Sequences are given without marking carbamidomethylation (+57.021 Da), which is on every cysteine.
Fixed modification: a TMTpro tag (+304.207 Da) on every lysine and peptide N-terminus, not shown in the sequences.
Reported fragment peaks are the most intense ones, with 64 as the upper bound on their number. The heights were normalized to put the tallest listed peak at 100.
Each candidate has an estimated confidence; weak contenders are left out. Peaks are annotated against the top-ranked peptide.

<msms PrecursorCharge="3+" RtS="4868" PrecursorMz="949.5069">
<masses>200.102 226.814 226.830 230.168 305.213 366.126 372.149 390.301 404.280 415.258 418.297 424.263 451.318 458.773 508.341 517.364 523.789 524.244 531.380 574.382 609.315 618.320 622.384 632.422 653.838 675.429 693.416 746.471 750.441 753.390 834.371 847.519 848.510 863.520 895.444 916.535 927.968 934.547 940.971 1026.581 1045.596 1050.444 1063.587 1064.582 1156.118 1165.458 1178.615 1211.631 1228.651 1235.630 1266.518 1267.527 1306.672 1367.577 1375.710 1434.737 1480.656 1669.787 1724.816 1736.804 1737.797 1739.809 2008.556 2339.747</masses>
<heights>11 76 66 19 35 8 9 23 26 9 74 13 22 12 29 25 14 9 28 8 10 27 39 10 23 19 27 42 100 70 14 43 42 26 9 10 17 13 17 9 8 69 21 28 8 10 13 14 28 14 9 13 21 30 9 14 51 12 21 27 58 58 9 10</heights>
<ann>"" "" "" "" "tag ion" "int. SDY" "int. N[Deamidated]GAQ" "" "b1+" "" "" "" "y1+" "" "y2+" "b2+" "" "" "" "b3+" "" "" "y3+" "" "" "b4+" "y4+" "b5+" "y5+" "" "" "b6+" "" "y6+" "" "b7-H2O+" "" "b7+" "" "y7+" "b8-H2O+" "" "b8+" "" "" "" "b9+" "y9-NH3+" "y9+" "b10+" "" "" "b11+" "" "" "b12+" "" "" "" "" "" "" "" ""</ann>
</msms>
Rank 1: VIGTATSEN[Deamidated]GAQAISDYLGANGK, 0.98
PTMs: deamidation on N9; Elemental formula: C110[13C]14H202N28[15N]4O43; Calculated mass: 2845.4955 Da; Mass error: +1.2 ppm; Explained intensity: 38%; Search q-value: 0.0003; Measured neutral mass: 2845.499 Da; Residues whose order the peaks leave open: A13-I14, S15-D16

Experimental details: Digestion protease: trypsin. The peptides were measured on Orbitrap Fusion Lumos.